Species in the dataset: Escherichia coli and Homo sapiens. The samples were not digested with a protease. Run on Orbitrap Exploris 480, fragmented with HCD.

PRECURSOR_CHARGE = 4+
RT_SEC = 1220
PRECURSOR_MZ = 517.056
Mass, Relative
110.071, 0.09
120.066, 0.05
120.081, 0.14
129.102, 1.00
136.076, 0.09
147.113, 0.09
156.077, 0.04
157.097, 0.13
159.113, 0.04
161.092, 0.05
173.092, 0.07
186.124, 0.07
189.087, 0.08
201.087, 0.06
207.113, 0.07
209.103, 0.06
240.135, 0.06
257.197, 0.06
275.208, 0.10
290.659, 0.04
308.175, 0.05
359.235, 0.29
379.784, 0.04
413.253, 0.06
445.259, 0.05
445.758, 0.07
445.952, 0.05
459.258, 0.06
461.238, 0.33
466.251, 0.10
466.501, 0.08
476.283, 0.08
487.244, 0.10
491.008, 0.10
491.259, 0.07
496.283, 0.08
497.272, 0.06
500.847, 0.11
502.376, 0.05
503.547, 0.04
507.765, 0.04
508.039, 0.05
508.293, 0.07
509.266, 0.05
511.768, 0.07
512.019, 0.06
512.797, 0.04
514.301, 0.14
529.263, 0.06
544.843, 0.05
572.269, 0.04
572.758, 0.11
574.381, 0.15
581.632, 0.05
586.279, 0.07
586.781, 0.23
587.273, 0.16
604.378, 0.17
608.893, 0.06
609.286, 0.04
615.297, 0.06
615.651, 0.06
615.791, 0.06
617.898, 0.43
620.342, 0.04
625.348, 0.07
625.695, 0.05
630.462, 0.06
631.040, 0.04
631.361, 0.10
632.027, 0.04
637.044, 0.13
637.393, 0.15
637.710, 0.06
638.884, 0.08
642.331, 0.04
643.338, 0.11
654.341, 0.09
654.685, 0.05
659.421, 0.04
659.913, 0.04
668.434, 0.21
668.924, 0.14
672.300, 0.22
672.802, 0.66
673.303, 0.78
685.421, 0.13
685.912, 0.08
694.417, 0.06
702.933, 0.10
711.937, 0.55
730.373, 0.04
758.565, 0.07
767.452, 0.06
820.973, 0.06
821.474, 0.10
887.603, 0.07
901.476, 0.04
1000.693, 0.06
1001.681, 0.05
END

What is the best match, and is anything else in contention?
GVKQTESTSFLEKKVKKK - 99%

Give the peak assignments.
120.081 Imm-F, 129.102 a2, 147.113 y1, 157.097 b2, 257.197 a3, 275.208 y2, 379.784 y6^2+, 413.253 b4, 445.952 y11^3+, 496.283 b5-18, 497.272 b5-17, 500.847 y8^2+, 502.376 y4, 512.797 precursor-17^4+, 514.301 b5, 574.381 y9^2+, 608.893 y10-18^2+, 617.898 y10^2+, 630.462 y5, 637.044 y16^3+, 643.338 b6, 659.421 y11-18^2+, 659.913 y11-17^2+, 702.933 y12-18^2+, 711.937 y12^2+, 730.373 b7, 758.565 y6, 767.452 y13-18^2+, 887.603 y7, 1000.693 y8

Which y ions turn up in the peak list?
y1, y2, y4, y5, y6, y7, y8, y9, y10, y11, y12 and y16.

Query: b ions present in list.
b2, b4, b5, b6 and b7.

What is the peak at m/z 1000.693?
At m/z 1000.693: y8, corresponding to the last 8 residues (LEKKVKKK), charge 1+.